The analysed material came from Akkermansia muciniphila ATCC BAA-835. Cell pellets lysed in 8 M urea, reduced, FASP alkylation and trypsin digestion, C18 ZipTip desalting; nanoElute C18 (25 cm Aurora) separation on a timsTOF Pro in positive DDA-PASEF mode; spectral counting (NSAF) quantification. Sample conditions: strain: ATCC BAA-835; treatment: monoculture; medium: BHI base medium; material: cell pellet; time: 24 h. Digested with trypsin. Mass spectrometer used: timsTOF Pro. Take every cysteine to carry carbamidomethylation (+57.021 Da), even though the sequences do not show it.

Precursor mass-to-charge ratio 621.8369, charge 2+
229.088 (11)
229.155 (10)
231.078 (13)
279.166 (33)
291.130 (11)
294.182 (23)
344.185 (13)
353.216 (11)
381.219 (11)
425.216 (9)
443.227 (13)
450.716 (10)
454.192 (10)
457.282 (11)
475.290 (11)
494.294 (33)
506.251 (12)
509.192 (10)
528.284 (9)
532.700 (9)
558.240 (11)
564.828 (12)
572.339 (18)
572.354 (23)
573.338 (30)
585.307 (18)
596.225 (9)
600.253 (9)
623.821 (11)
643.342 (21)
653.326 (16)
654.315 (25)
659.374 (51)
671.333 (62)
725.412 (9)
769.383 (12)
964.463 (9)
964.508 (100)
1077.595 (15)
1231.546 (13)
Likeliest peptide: GDGIQLSPPVIF
Confidence in the match: fairly high
Monoisotopic mass: 1241.6656 Da; Precursor error: -5.1 ppm; Cleavages seen: 5 of 11; Termini: one end was not made by the enzyme; Order not shown by the fragments: G1-L6, P9-V10
Peak annotations:
- y2, 279.166
- PPV internal, 294.182
- b5-NH3, 454.192
- y4-H2O, 457.282
- y4, 475.290
- y5, 572.339
- a7, 643.342
- b7-H2O, 653.326
- b7-NH3, 654.315
- y6, 659.374
- b7, 671.333
- b10, 964.508
- b11, 1077.595